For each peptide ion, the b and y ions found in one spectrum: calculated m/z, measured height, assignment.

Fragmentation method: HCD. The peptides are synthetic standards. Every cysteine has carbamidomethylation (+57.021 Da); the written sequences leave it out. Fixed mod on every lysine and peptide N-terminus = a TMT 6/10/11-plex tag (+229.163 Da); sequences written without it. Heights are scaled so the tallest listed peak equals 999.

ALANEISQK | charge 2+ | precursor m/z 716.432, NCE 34
301.2073 999 b1
376.2757 559 y1
414.2914 799 b2
485.3285 500 b3
504.3343 320 y2
591.3663 829 y3
599.3714 360 b4
704.4504 500 y4
728.4140 859 b5
833.4930 180 y5
841.4981 400 b6
928.5301 160 b7
947.5359 330 y6
1018.5731 410 y7
1056.5887 90 b8
1131.6571 240 y8

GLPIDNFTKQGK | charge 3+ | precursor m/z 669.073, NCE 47
287.1917 999 b1
376.2757 120 y1
400.2757 629 b2
433.2972 250 y2
459.8105 30 y4^2
497.3285 60 b3
510.3343 20 y5^2
561.3558 170 y3
583.8685 20 y6^2
610.4125 60 b4
640.8900 40 y7^2
698.4034 10 y8^2
725.4395 180 b5
803.4719 30 y10^2
839.4824 60 b6
918.6136 10 y4
986.5508 10 b7
1019.6614 20 y5

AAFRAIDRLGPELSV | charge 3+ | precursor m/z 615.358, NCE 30
118.0863 90 y1
205.1183 350 y2
301.2073 30 b1
318.2024 30 y3
338.2106 320 b4^2
373.7292 50 b5^2
430.2712 40 b6^2
487.7847 999 b7^2
519.3129 30 b3
544.2977 50 y5
565.8352 140 b8^2
622.3773 50 b9^2
650.8880 50 b10^2
675.4139 80 b4
763.9357 80 b12^2
820.4777 60 b13^2
870.5043 260 y8
1098.6154 30 y10
1169.6525 70 y11

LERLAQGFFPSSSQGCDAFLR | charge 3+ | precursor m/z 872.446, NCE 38
175.1190 549 y1
288.2030 110 y2
314.7026 150 b3^2
343.2543 90 b1
371.2447 20 b4^2
406.7632 60 b5^2
435.2714 90 y3
470.7925 170 b6^2
472.2969 80 b2
499.3032 410 b7^2
506.3085 999 y4
572.8375 939 b8^2
621.3355 100 y5
628.3979 40 b3
646.3716 729 b9^2
662.8011 200 y12^2
694.8980 100 b10^2
736.3354 50 y13^2
738.4141 190 b11^2
781.3661 70 y6
781.9301 80 b12^2
825.4460 70 b13^2
838.3876 360 y7
889.4753 50 b14^2
940.5778 50 b6
966.4462 120 y8
997.5992 120 b7
1053.4781 200 y9
1055.5149 240 b17^2
1072.5208 20 y19^2
1091.0334 40 b18^2
1137.0420 30 y20^2
1140.5103 230 y10
1144.6676 190 b8
1221.1097 60 b20^2
1227.5422 240 y11
1291.7361 160 b9
1324.5950 519 y12
1471.6635 60 y13

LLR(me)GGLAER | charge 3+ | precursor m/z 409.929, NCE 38
175.1190 999 y1
244.6450 20 y4^2
304.1616 60 y2
313.7312 80 b3^2
343.2543 480 b1
370.7527 110 b5^2
375.1987 290 y3
386.7249 20 y7^2
427.2947 250 b6^2
443.2669 170 y8^2
456.3383 230 b2
462.8132 250 b7^2
488.2827 100 y4
527.3345 230 b8^2
545.3042 150 y5
602.3256 569 y6
740.4980 30 b5
853.5821 40 b6

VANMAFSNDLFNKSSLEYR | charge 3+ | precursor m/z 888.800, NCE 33
175.1190 590 y1
329.2386 726 b1
338.1823 999 y2
400.2757 409 b2
467.2249 114 y3
514.3187 749 b3
556.3191 45 y7^2
580.3090 91 y4
613.3406 91 y8^2
645.3591 659 b4
667.3409 136 y5
686.8748 114 y9^2
716.3962 818 b5
743.4168 636 y10^2
754.3730 295 y6
800.9302 114 y11^2
857.9517 45 y12^2
863.4647 363 b6
901.4677 45 y13^2
950.4967 114 b7
956.0135 45 b13^2
975.0020 114 y14^2
999.5296 45 b14^2
1010.5205 91 y15^2
1043.0457 45 b15^2
1064.5397 68 b8
1076.0408 45 y16^2
1099.5876 45 b16^2
1111.6309 114 y7
1133.0623 68 y17^2
1164.1089 91 b17^2
1168.5808 159 y18^2
1179.5665 454 b9
1225.6738 182 y8
1245.6406 182 b18^2
1292.6506 136 b10
1372.7422 136 y9
1439.7190 68 b11
1485.8263 136 y10
1600.8533 68 y11
1801.9282 114 y13
1948.9966 45 y14